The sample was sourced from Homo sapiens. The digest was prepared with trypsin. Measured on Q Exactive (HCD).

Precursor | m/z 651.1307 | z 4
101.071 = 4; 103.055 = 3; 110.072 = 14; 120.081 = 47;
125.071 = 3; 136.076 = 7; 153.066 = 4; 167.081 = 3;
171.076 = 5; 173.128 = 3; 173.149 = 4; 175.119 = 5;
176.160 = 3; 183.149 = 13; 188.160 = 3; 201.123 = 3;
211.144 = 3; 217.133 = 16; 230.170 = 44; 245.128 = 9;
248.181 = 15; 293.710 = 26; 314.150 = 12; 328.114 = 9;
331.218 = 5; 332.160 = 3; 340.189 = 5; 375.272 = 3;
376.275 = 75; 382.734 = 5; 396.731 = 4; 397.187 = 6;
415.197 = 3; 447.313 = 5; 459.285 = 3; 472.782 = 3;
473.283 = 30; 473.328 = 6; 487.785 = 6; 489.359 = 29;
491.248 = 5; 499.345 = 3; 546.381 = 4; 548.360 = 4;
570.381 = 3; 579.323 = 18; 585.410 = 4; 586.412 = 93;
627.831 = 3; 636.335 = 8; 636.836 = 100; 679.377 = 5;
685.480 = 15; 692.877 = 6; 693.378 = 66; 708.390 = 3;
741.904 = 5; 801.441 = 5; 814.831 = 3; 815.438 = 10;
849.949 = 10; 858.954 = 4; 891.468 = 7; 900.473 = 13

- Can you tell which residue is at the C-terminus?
  The residue is lysine (K).

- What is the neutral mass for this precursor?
  That works out to 2600.494 Da: (m/z − 1.00728) × 4.

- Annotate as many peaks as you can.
  - 376.275: y1
- 489.359: y2
- 586.412: y3
- 293.710: y3++
- 685.480: y4
- 331.218: b1
- 491.248: b2
- 473.283: b4++
- 579.323: b6++
- 636.836: b7++
- 693.378: b8++
- 741.904: b9++
- 815.438: b10++
- 858.954: b11++
- 627.831: b7-H2O++
- 849.949: b11-H2O++
- 900.473: b12-H2O++
- 173.128: internal TV-CO
- 183.149: internal LP-CO
- 201.123: internal TV
- 211.144: internal LP
- 217.133: internal PF-CO
- 245.128: internal PF
- 314.150: internal PFS-H2O
- 328.114: internal PDD
- 332.160: internal PFS
- 120.081: immonium F
- 230.170: intact tag

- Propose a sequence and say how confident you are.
  (tmt)-TC(cam)PK(tmt)PDDLPFSTVVPLK(tmt) [secure]

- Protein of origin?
  Beta-2-glycoprotein 1 (APOH, P02749), residues 22 to 38.

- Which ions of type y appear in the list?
  y1, y2, y3 and y4.

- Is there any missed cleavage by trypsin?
  No site was missed.

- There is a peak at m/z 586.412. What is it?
  The ion at m/z 586.412 is y3, corresponding to the last 3 residues (PLK), charge 1+.